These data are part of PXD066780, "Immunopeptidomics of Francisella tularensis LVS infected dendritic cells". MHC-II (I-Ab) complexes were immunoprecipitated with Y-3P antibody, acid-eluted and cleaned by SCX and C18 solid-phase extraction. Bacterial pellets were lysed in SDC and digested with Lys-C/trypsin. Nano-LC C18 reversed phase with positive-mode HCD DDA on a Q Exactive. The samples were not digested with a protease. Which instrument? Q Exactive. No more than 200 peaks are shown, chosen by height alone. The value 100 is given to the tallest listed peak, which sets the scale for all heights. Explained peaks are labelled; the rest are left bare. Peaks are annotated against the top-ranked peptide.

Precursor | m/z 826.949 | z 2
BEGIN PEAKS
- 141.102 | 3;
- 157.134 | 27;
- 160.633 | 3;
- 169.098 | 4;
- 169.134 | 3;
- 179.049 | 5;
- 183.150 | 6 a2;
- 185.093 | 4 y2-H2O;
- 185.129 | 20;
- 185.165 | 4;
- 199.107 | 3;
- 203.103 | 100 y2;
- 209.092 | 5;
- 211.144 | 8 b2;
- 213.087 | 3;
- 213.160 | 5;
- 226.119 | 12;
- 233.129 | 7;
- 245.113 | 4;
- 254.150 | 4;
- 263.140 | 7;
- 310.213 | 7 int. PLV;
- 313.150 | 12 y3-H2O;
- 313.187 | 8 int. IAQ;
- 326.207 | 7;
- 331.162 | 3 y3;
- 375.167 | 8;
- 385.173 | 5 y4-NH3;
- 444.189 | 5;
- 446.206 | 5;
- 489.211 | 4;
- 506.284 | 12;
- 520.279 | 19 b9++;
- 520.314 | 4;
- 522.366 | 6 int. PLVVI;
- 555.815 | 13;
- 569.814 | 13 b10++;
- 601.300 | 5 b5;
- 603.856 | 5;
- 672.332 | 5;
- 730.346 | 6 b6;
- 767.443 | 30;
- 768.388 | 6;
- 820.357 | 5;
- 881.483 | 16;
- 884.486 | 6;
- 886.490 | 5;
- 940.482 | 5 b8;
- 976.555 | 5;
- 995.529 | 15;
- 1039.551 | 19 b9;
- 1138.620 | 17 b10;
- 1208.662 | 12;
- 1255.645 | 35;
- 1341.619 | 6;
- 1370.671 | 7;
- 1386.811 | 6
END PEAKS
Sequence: LPDM(+15.99)KEPLVVIAQPS, probability 99%
Elemental formula: C74H125N17O23S | Explained intensity: 42% | Cleavages seen: 8 of 14 | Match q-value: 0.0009 | Protein: Copper-transporting ATPase 1 (Atp7a, Q64430) | Residues: 444-458 | Protein's organism: Mus musculus | Observed mass: 1651.883 Da | Order not shown by the fragments: L1-P2, D3-K5, P7-L8, I11-A12, P14-S15